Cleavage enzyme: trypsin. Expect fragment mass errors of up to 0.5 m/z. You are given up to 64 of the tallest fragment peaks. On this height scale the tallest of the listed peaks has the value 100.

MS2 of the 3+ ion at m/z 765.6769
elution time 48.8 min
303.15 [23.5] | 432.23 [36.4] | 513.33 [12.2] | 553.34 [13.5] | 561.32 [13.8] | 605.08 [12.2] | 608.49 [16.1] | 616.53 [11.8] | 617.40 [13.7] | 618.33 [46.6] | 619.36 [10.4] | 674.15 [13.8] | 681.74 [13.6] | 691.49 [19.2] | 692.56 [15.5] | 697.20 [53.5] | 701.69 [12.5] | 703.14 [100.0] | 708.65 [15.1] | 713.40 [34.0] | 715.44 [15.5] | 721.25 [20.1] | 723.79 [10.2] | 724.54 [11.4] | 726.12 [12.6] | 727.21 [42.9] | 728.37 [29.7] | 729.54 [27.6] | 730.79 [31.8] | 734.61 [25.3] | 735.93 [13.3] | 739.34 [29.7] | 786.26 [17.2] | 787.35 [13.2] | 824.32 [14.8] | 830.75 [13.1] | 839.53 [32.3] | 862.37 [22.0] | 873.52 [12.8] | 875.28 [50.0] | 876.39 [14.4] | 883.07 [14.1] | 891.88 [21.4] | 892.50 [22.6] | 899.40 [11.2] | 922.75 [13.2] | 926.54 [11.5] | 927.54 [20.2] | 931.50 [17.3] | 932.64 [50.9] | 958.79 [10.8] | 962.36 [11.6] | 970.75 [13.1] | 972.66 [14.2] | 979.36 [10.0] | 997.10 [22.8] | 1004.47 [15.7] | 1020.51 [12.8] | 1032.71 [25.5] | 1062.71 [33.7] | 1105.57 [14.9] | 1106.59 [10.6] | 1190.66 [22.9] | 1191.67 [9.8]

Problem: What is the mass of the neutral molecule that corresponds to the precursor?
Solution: M = (m/z − 1.00728) × 3 = 2294.009 Da.

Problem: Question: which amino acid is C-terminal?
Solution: R (arginine).

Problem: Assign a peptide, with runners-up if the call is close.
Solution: GLPSSASDM[Oxidation]SLQTEEQWEAGR (secure)

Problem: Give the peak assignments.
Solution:
932.64 b17++
875.28 y7+
618.33 y5+
432.23 y4+
839.53 b16++
1032.71 b19++
303.15 y3+
1190.66 b12+
997.10 b18++
862.37 b9+
891.88 y15++
927.54 y16++
1004.47 y8+
715.44 b8+
1105.57 y9+
876.39 y7+ isotope
674.15 y11++
617.40 y10++
553.34 y9++
513.33 b6+
1106.59 y9+ isotope
619.36 y5+ isotope
1191.67 b12+ isotope

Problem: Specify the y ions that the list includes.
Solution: y3, y4, y5, y7, y8, y9, y10, y11, y15 and y16.